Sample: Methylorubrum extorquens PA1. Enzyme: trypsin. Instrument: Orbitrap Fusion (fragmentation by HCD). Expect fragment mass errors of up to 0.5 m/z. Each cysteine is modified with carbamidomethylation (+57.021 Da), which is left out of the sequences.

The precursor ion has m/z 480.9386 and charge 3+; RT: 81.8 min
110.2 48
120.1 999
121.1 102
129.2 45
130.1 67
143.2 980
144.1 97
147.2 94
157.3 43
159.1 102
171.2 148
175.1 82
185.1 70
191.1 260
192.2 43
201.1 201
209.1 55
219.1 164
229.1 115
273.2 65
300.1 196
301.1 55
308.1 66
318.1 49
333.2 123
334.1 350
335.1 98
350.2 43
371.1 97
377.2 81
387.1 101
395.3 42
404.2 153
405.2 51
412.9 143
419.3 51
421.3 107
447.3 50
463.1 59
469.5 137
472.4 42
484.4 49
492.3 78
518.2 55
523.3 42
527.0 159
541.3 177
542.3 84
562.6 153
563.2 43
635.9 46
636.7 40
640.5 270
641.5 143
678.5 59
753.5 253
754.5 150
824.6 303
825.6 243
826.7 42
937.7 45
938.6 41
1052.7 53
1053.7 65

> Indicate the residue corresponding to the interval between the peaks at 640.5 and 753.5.
The gap amounts to 113.0; the matching residue is leucine or isoleucine (L/I) at residue mass 113.1.

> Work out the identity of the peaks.
ion	m/z
imm. F	120.1
a2	143.2
y7	824.6
y5	640.5
y6	753.5
b3-18 or b6-18^2	300.1
y4	541.3
y9^2	527.0
y3	404.2
y10^2	562.6
y6 iso1	754.5
b2	171.2
y7^2	412.9
y5 iso1	641.5
y8^2	469.5
y2	333.2
imm. W	159.1
y3-17	387.1
y1	147.2
y4 iso1	542.3
y6^2	377.2
y1-17	130.1
y9	1052.7
y3 iso1	405.2
b3	318.1
imm. H	110.2
y11^2	635.9
y8	937.7
y1-18	129.2
y4-18	523.3

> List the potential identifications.
GLFADLAIVHAWK
Confidence: 0.99

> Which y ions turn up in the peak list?
y1, y2, y3, y4, y5, y6, y7, y8, y9, y10 and y11.